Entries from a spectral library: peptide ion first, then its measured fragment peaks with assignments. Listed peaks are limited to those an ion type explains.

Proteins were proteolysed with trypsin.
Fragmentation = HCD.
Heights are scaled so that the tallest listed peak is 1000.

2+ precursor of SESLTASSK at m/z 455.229
84.081: 130 [Imm-K-NH3]; 86.096: 172 [Imm-L/I]; 129.101: 335 [y1-H2O]; 147.113: 124 [y1];
173.128: 227 [int. SL-CO]; 189.086: 1000 [a2]; 199.071: 159 [b2-H2O]; 201.124: 79 [int. SL];
217.081: 587 [b2]; 234.144: 125 [y2]; 286.103: 160 [b3-H2O]; 304.114: 107 [b3];
321.175: 173 [y3]; 392.214: 201 [y4]; 493.260: 473 [y5]; 606.343: 211 [y6];
675.368: 86 [y7-H2O]; 693.378: 916 [y7]
Probability correct: 0.99

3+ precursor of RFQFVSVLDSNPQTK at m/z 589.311
120.080: 362 [Imm-F]; 129.102: 323 [y1-H2O]; 130.086: 169 [y1-NH3]; 147.112: 340 [y1];
228.132: 204 [y4-H2O++]; 374.200: 196 [b6-H2O++]; 383.202: 181 [b6++]; 432.235: 354 [b3];
473.272: 674 [y4]; 579.302: 517 [b4]; 587.318: 151 [y5]; 674.348: 554 [y6];
678.374: 370 [b5]; 747.392: 651 [b6-H2O]; 789.375: 952 [y7]; 836.480: 333 [a7];
864.474: 1000 [b7]; 902.462: 621 [y8]; 1088.561: 200 [y10]
Probability correct: 0.99

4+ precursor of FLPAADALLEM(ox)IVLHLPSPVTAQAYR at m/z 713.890
120.080: 341 [Imm-F]; 141.102: 87 [int. PA-CO]; 169.097: 157 [int. PA]; 175.119: 136 [y1];
233.164: 873 [a2]; 251.151: 86 [int. LH]; 261.159: 231 [b2]; 298.213: 81 [int. ALL];
338.182: 99 [y2]; 355.163: 240 [int. PAAD]; 409.219: 161 [y3]; 426.199: 126 [int. PAADA];
453.244: 197 [y8++]; 520.255: 88 [y4-NH3]; 537.279: 354 [y4]; 539.284: 210 [int. PAADAL];
608.315: 328 [y5]; 709.363: 1000 [y6]; 808.433: 161 [y7]; 905.484: 240 [y8];
962.000: 86 [y17-H2O++]; 965.536: 86 [b18-H2O++]; 971.020: 105 [y17++]; 992.527: 123 [y9];
1027.553: 81 [y18++]; 1084.106: 81 [y19++]; 1089.566: 788 [y10]; 1202.638: 178 [y11];
1212.644: 119 [y22++]
Probability correct: 0.99